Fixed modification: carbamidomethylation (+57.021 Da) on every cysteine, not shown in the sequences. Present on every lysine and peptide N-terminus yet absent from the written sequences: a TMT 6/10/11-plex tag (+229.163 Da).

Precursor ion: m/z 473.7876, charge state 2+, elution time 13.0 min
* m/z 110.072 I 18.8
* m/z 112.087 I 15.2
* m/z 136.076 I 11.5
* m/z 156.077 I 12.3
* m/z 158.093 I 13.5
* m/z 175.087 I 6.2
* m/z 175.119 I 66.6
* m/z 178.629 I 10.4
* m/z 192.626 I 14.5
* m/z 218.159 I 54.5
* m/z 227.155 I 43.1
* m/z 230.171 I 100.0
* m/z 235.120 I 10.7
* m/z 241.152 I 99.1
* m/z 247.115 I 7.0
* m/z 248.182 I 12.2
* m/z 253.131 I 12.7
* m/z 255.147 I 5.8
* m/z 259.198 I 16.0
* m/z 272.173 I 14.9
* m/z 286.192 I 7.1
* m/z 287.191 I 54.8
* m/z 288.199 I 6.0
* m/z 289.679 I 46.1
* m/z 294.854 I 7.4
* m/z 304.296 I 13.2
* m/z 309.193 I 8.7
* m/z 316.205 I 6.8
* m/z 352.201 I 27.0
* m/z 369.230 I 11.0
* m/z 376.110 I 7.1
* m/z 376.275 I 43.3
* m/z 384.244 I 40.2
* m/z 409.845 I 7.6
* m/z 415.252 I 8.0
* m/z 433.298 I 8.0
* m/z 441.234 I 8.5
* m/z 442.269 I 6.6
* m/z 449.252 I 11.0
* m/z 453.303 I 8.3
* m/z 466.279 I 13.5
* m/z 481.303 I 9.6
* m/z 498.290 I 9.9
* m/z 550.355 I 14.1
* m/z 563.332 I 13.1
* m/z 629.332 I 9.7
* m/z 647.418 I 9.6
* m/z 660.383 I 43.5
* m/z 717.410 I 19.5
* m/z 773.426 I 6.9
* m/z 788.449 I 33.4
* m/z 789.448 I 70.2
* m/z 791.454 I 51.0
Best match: GPPPPPR, 0.99
Mods: only the fixed ones
Precursor mass error: +0.8 ppm
Intensity explained: 39%
Bond coverage: 6 of 6
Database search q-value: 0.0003
Precursor neutral mass: 945.561 Da
Residues the ladder does not order: none
Assigned peaks: 175.119 y1, 272.173 y2, 369.230 y3, 466.279 y4, 563.332 y5, 660.383 y6, 287.191 b1, 384.244 b2, 481.303 b3, 158.093 y1-NH3, 255.147 y2-NH3, 352.201 y3-NH3, 449.252 y4-NH3, 259.198 a1, 453.303 a3, 112.087 immonium R-NH3, 230.171 intact tag

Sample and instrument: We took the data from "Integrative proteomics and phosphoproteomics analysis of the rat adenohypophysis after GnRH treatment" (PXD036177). Taxonomy: Rattus norvegicus. Experimental condition: material: adenohypophysis; multiplexed conditions: negative control and GnRH (gonadorelin) treated. Peptides were generated by digestion with trypsin. Fragmentation by HCD; spectra measured on Q Exactive HF.